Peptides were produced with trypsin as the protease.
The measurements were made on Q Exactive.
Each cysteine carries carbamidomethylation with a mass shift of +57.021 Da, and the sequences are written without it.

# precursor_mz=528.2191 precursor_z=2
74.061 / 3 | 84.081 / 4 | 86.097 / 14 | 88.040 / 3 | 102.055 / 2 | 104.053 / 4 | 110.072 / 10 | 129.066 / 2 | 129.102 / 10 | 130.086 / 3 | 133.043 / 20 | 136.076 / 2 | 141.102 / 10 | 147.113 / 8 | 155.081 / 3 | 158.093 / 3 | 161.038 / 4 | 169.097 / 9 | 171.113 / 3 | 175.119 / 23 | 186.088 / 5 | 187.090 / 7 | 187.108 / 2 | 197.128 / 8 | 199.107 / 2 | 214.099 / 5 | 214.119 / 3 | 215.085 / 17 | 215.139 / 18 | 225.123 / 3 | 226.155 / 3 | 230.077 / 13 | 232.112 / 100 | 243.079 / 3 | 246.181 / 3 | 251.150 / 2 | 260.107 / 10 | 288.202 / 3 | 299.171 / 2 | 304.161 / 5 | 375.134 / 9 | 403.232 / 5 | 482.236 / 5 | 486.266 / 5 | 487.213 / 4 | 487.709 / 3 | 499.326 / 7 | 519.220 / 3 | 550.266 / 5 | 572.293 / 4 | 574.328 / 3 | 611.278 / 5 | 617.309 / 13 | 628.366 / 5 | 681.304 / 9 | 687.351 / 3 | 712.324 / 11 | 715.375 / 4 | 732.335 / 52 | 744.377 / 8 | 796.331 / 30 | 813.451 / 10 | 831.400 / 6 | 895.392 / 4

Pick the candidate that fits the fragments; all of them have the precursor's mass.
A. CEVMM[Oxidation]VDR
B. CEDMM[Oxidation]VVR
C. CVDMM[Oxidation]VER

Choice C (CVDMM[Oxidation]VER).

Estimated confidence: fairly high, 95%
Interpreted peaks:
m/z 232.11: a2
m/z 732.34: y6-CH4SO
m/z 796.33: y6
m/z 175.12: y1
m/z 133.04: a1
m/z 617.31: y5-CH4SO
m/z 260.11: b2
m/z 375.13: b3
m/z 681.30: y5
m/z 831.40: y7-CH4SO
m/z 486.27: y4-CH4SO
m/z 403.23: y3
m/z 550.27: y4
m/z 304.16: y2
m/z 895.39: y7
m/z 104.05: imm M
m/z 158.09: y1-NH3
m/z 88.04: imm D
m/z 519.22: precursor-H2O²⁺
m/z 102.06: imm E